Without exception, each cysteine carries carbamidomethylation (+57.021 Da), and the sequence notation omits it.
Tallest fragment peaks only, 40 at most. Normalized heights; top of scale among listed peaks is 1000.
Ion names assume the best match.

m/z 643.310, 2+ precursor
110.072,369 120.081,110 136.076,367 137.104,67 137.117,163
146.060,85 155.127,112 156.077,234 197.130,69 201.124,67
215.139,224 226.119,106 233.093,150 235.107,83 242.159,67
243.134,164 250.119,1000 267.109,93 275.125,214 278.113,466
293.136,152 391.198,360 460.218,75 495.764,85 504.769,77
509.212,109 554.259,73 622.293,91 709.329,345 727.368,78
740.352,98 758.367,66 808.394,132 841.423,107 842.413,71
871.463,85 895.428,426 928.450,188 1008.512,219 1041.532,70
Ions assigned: 110.072 = imm H, 136.076 = imm Y, 156.077 = y1, 201.124 = LS internal, 250.119 = a2, 267.109 = EH internal, 275.125 = y2-18, 278.113 = b2, 293.136 = y2, 391.198 = b3, 460.218 = b4-18, 509.212 = y4, 622.293 = y5, 709.329 = y6, 808.394 = y7, 895.428 = y8, 1008.512 = y9
Shortlist:
  NYLSVSLSEHH - high, 90%
Chemical formula: C56H84N16O19
Theoretical neutral mass: 1284.6099 Da
Explained intensity: 66%
Cleavages seen: 8 of 10
From protein: E3 ubiquitin-protein ligase UBR4 (UBR4, Q5T4S7)
Species: Homo sapiens

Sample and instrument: The sample is from Homo sapiens. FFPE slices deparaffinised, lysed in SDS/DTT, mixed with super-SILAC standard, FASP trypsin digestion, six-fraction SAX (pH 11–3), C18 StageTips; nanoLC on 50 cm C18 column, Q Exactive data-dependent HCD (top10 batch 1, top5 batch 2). Experimental condition: material: formalin-fixed paraffin-embedded tumor tissue; clinical group: diffuse large B-cell lymphoma; mixed: patient tumor and super-SILAC cell line standard; extract: tryptic peptides, strong anion exchange fractionation. Fragmentation type: HCD.